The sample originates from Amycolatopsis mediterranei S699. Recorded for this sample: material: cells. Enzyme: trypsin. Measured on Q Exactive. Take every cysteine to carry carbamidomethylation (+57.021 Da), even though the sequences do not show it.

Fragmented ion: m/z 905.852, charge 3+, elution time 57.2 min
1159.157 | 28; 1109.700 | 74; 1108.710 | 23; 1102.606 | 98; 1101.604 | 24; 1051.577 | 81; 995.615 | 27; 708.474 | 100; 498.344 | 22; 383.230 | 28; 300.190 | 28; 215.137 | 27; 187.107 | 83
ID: SVLTLTGGEVLDADHVISTVPLPLLR
How sure: 0.90
Other contenders: n/a
Monoisotopic mass: 2714.5218 Da; Share of listed intensity explained: 56%; Cleavages seen: 7 of 25; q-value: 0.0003; Protein's organism: Amycolatopsis mediterranei; Precursor neutral mass: 2714.534 Da
Peaks accounted for: b2 (187.107); internal LT (215.137); b3 (300.190); b4-H2O (383.230); y4 (498.344); y6 (708.474); y9 (995.615); y21++ (1101.604); y10 (1108.710)